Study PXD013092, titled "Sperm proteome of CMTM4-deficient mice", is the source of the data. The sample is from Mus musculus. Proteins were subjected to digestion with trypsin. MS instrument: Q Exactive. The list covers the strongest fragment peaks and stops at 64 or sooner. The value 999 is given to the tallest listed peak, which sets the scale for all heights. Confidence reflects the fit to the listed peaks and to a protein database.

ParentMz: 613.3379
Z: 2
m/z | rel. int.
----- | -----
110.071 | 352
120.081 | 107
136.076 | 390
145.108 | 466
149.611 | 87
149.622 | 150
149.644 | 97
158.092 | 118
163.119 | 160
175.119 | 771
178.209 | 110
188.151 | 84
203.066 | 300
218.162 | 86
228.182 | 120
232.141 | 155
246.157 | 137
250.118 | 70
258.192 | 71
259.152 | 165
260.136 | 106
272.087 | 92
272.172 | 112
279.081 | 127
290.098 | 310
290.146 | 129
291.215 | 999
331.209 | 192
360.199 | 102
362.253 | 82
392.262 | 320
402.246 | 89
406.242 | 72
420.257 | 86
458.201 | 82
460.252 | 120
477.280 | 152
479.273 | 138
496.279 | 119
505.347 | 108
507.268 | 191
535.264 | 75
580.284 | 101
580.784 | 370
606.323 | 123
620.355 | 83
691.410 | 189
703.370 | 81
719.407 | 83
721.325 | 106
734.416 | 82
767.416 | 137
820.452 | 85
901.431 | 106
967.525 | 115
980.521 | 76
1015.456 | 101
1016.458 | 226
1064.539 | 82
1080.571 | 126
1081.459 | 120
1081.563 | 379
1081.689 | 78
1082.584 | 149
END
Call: (+144.10)-TNFIEADK(+144.10) 99%
Modified residues: an iTRAQ 4-plex tag on the N-terminus and an iTRAQ 4-plex tag on K8
Molecular formula: C49[13C]6H88N12[15N]2O17
Mass error: +1.5 ppm
Cleavages seen: 7 of 7
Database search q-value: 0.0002
Protein: Brefeldin A-inhibited guanine nucleotide-exchange protein 1 (Arfgef1, G3X9K3)
Location: 72-79
Organism: Mus musculus
Neutral mass: 1224.661 Da
Residues whose order the peaks leave open: none
Fragment assignments: 120.081 imm F, 145.108 tag ion, 218.162 a_1, 246.157 b_1, 291.215 y_1, 360.199 b_2, 406.242 y_2, 460.252 y_3-NH3, 477.280 y_3, 479.273 a_3, 507.268 b_3, 606.323 y_4, 620.355 b_4, 719.407 y_5, 980.521 y_7